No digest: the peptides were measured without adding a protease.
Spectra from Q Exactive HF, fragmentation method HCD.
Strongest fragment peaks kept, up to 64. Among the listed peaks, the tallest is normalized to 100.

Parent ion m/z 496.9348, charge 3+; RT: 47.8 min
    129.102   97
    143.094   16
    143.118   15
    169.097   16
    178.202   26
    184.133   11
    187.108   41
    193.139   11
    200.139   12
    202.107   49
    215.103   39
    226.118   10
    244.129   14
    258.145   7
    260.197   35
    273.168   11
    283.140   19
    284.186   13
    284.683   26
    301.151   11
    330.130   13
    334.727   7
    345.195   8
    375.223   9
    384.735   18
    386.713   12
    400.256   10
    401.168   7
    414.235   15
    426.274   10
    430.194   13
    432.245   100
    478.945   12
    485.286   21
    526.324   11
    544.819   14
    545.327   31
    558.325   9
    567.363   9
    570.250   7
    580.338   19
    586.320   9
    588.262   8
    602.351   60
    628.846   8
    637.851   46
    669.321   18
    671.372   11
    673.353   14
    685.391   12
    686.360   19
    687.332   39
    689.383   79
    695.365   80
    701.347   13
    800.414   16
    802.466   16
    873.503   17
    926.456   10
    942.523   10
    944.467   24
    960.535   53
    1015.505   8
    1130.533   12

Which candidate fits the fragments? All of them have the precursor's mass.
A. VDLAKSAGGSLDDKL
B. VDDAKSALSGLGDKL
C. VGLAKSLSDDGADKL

VDDAKSALSGLGDKL (B). Matched b and y fragment ions: 6 for A, 21 for B and 3 for C.

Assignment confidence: 0.99
Peak identities: 260.197 [y2] | 375.223 [y3] | 432.245 [y4] | 545.327 [y5] | 273.168 [y5++] | 602.351 [y6] | 689.383 [y7] | 345.195 [y7++] | 802.466 [y8] | 873.503 [y9] | 960.535 [y10] | 544.819 [y11++] | 580.338 [y12++] | 637.851 [y13++] | 695.365 [y14++] | 215.103 [b2] | 330.130 [b3] | 401.168 [b4] | 687.332 [b7] | 800.414 [b8] | 944.467 [b10] | 414.235 [y4-H2O] | 671.372 [y7-H2O] | 942.523 [y10-H2O] | 628.846 [y13-H2O++] | 686.360 [y14-H2O++] | 669.321 [b7-H2O] | 926.456 [b10-H2O] | 187.108 [a2] | 200.139 [internal-AK] | 244.129 [internal-DK] | 258.145 [internal-LSG] | 301.151 [internal-GDK] | 400.256 [internal-KSAL] | 430.194 [internal-DDAK]